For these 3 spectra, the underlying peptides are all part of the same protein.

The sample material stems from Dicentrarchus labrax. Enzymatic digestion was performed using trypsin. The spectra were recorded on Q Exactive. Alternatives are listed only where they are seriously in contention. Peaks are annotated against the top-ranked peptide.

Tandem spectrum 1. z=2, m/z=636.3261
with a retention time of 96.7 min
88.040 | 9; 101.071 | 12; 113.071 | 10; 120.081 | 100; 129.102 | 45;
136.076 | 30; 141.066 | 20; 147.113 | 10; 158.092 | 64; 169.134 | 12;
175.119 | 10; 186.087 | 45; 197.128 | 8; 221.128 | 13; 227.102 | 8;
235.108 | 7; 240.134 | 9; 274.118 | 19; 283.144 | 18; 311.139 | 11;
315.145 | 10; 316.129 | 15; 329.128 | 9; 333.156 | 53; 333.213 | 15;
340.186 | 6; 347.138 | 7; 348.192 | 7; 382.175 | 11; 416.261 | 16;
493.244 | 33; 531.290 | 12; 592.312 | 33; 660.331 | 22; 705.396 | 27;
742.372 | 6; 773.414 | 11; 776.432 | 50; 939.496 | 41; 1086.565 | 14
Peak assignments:
ion	m/z
y1+	147.113
y3+	333.213
y4+	493.244
y5+	592.312
y6+	705.396
y7+	776.432
y8+	939.496
y9+	1086.565
b2+	186.087
b3+	333.156
y1-H2O+	129.102
b3-H2O+	315.145
b3-NH3+	316.129
a2+	158.092
internal YA	235.108
internal FY-CO	283.144
internal FY	311.139
internal VC(cam)S-H2O	329.128
internal VC(cam)S	347.138
internal YAI	348.192
internal AFY	382.175
immonium F	120.081
immonium Y	136.076
Plausible peptides:
#1 NAFYAIVC(cam)SVK, 99%
Probable co-eluting peptide: IDKEGQALVAEKPELKPVVQQTLEDLQR/5 at m/z 635.75, with y1+ 175.119, y3+ 416.261, y4+ 531.290, y5+ 660.331, b7+ 742.372, y6+ 773.414

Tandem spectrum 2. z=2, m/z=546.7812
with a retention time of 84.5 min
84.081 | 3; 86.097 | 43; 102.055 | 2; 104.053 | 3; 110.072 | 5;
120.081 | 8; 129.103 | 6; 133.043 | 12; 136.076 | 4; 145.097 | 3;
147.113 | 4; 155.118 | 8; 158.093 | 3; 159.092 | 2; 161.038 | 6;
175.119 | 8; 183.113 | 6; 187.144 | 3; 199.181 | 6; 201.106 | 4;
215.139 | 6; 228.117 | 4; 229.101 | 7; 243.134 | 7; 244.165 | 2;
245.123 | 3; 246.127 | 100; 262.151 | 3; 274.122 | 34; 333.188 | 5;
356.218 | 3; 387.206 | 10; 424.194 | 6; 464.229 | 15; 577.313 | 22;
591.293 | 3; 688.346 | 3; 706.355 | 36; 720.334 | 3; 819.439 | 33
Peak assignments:
ion	m/z
y1+	175.119
y2+	262.151
y3+	333.188
y4+	464.229
y5+	577.313
y6+	706.355
y7+	819.439
b2+	274.122
b3+	387.206
y1-NH3+	158.093
y2-NH3+	245.123
y6-H2O+	688.346
a1+	133.043
a2+	246.127
internal IE-CO	215.139
internal IE	243.134
internal LIE	356.218
immonium L/I	86.097
immonium E	102.055
immonium M	104.053
Plausible peptides:
#1 C(cam)LIEIMASR, 99%

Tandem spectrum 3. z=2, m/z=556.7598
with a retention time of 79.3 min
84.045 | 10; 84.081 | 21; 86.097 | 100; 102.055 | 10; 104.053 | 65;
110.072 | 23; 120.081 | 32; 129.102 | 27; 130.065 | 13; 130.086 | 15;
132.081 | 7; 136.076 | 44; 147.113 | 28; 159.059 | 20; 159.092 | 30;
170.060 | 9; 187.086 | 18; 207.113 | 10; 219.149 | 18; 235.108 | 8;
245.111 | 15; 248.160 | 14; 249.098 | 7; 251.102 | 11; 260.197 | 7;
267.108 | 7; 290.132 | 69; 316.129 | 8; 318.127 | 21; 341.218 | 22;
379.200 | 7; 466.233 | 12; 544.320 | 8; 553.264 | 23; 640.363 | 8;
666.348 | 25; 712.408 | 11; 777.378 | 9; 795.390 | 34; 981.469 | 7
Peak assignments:
ion	m/z
y1+	147.113
y2+	248.160
y3+	379.200
y4+	466.233
y5+	553.264
y6+	666.348
y7+	795.390
y8+	981.469
b2+	318.127
y1-H2O+	129.102
y1-NH3+	130.086
y7-H2O+	777.378
a2+	290.132
internal WE	316.129
immonium E-H2O	84.045
immonium K-NH3	84.081
immonium L/I	86.097
immonium E	102.055
immonium M	104.053
immonium W	159.092
Plausible peptides:
#1 MWEISSMTK, 99%

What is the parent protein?
Annexin (anxa6, A0A8C4HR28).

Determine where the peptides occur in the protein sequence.
CLIEIMASR (114-122), MWEISSMTK (342-350), NAFYAIVCSVK (582-592).

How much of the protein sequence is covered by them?
29 of its 691 residues (4%).